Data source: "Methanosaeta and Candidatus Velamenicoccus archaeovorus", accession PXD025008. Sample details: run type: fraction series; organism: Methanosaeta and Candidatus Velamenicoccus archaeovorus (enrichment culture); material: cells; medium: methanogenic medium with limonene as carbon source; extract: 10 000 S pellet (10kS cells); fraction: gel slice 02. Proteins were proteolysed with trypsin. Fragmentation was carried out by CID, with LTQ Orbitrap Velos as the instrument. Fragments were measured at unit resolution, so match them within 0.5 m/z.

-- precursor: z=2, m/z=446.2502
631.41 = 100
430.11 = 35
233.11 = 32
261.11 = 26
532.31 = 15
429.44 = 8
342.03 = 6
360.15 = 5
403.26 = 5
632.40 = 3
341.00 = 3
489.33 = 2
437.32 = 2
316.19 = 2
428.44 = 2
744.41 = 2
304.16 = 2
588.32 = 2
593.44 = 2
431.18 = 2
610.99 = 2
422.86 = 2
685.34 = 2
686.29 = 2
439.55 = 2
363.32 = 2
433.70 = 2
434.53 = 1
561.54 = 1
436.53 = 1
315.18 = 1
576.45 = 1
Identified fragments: y2 +ER = 304.16; y3 +V = 403.26; y4 +E = 532.31; y5 +V = 631.41; y5++ = 316.19; y6 +I = 744.41; b2 +FI = 261.11; b3 +V = 360.15; b4 +E = 489.33; a2 = 233.11; p-H2O++ = 437.32; y5 isotope = 632.40
Call: FIVEVER (0.99)
PTMs: none
Share of listed intensity explained: 72%
Bond coverage: 5 of 6
Precursor neutral mass: 890.486 Da